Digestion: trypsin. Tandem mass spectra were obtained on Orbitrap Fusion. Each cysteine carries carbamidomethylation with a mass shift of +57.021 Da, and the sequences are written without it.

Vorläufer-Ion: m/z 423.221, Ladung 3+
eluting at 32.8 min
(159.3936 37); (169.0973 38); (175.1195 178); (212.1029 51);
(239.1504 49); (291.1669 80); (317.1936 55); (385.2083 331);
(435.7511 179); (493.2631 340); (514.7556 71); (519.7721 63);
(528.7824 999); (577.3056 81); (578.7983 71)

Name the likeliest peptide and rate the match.
GGPADRPSNVAAR 99%

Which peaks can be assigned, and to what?
528.78 y10++
493.26 y9++
385.21 y11+++
435.75 y8++
175.12 y1
577.31 y11++
519.77 y10-H2O++
317.19 y3
212.10 b3
169.10 int PA